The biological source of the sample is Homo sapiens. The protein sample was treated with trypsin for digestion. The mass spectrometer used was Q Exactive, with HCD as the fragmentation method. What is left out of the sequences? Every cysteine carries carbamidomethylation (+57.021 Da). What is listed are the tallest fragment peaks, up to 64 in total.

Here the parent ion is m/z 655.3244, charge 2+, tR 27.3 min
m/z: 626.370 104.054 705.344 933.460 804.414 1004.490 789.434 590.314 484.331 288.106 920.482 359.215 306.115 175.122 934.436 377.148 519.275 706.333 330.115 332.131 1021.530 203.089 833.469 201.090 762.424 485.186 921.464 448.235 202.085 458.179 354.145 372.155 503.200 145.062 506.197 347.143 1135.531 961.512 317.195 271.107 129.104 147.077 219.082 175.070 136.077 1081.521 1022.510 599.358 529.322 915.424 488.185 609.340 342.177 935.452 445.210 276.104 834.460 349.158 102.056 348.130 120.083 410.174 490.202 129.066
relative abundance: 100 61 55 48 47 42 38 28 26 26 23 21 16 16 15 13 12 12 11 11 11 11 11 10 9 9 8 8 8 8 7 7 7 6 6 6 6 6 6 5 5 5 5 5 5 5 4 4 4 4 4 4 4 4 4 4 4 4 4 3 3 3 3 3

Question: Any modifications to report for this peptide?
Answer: No, there is none to report.

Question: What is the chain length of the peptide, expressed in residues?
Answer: 13 residues.

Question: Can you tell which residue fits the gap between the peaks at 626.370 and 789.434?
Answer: Spacing 163.064 -> tyrosine (Y), residue mass 163.063.

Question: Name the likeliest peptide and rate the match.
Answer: {"SGGSTMYPGLPSR": "secure, 99%"}

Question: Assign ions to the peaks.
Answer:
mz,ion
175.122,y1
359.215,y3
529.322,y5
626.370,y6
789.434,y7
920.482,y8
1021.530,y9
145.062,b2
202.085,b3
1135.531,b12
342.177,y3-NH3
609.340,y6-NH3
1004.490,y9-NH3
271.107,b4-H2O
372.155,b5-H2O
503.200,b6-H2O
104.054,imm M
136.077,imm Y

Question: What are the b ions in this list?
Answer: b2, b3 and b12.

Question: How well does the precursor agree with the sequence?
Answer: The error is +16.0 ppm relative to the theoretical m/z of 655.3139.